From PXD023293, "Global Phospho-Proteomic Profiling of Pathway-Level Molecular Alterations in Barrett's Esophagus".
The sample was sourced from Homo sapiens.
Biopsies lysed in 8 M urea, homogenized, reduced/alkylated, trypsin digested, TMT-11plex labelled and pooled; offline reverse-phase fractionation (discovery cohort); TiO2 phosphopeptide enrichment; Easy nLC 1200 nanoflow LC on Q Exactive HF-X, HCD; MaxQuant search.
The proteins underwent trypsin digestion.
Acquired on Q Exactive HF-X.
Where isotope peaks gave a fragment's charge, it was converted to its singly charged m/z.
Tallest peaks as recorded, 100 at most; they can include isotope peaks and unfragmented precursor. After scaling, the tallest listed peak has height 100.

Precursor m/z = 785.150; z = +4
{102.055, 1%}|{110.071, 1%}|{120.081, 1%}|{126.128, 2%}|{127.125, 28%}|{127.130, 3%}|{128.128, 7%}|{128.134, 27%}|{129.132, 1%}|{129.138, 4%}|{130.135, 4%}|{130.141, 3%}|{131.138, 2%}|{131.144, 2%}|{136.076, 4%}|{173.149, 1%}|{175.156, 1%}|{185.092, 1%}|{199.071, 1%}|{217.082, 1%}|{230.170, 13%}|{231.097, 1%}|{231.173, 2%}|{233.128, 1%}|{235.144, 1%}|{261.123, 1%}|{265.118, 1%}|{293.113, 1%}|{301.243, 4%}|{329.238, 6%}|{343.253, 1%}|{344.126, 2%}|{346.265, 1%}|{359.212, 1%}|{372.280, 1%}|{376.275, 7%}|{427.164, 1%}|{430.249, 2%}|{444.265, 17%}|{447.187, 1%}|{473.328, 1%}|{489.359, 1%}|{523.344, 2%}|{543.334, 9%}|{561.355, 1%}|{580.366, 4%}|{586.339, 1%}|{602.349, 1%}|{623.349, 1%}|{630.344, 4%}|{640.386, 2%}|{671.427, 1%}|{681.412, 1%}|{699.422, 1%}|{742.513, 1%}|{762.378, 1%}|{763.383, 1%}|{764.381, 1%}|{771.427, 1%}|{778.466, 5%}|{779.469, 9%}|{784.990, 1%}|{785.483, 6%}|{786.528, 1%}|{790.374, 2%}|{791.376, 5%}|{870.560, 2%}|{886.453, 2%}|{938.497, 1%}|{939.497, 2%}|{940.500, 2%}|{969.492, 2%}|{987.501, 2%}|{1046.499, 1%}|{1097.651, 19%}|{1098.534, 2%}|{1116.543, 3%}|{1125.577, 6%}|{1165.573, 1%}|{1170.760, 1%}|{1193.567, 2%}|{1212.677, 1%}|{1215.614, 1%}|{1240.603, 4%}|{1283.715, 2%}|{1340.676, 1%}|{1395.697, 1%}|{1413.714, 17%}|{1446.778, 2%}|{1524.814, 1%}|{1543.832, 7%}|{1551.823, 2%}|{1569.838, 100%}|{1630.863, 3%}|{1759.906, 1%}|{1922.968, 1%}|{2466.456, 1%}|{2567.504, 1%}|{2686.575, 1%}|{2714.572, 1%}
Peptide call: (+229.16)-EALPMDTEVYESPYADPEEIRPK(+229.16)
Conf.: confident
Competing matches: none
Matched intensity: 44%
Bonds covered: 19 of 22
Organism: Homo sapiens
Fragment annotation: 376.275 y1 | 473.328 y2 | 742.513 y4 | 1097.651 y7 | 1212.677 y8 | 1283.715 y9 | 1446.778 y10 | 1543.832 y11 | 1630.863 y12 | 1759.906 y13 | 1922.968 y14 | 359.212 b1 | 430.249 b2 | 543.334 b3 | 640.386 b4 | 771.427 b5 | 886.453 b6 | 987.501 b7 | 1116.543 b8 | 1215.614 b9 | 1240.603 y19-H2O²⁺ | 969.492 b7-H2O | 1098.534 b8-H2O | 344.126 PMD internal | 447.187 PYAD internal | 102.055 immonium E | 136.076 immonium Y | 230.170 whole tag | 126.128 reporter ion | 127.125 reporter ion | 127.130 reporter ion | 128.128 reporter ion | 128.134 reporter ion | 129.132 reporter ion | 129.138 reporter ion | 130.135 reporter ion | 130.141 reporter ion | 131.138 reporter ion | 131.144 reporter ion | 231.173 whole tag+i